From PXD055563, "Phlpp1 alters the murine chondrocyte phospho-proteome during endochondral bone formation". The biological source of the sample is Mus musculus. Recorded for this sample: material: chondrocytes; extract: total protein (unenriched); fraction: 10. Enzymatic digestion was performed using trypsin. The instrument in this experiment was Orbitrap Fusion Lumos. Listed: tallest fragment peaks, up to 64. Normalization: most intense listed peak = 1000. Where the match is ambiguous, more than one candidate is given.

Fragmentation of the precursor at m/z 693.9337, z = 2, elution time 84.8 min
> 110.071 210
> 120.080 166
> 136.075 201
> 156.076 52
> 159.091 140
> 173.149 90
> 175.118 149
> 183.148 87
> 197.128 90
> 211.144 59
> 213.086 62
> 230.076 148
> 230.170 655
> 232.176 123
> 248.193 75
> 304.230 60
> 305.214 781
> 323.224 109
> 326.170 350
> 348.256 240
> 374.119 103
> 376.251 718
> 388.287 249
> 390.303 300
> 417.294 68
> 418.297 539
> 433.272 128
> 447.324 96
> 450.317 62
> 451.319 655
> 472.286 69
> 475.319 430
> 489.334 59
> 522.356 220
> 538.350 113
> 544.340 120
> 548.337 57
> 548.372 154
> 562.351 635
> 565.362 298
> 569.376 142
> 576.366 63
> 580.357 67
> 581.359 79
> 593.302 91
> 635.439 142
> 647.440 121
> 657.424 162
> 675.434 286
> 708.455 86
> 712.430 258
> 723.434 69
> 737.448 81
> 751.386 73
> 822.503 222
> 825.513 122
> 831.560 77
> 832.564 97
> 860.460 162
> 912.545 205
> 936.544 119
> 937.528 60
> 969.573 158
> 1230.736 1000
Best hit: (tmtpro)-AVSIFNK(tmtpro)
Posterior probability: 99%
PTMs: a TMTpro tag on the N-terminus and a TMTpro tag on K7 | Calculated mass: 1385.8528 Da | Matched intensity: 44% | Bond coverage: 6 of 6 | Protein's organism: Mus musculus | Residues the ladder does not order: none
Ions assigned:
  120.080 imm(F)
  305.214 whole tag
  348.256 a1
  376.251 b1
  447.324 a2
  451.319 y1
  475.319 b2
  544.340 b3-H2O
  548.337 y2-NH3
  562.351 b3
  565.362 y2
  647.440 a4
  657.424 b4-H2O
  675.434 b4
  712.430 y3
  822.503 b5
  825.513 y4
  912.545 y5
  936.544 b6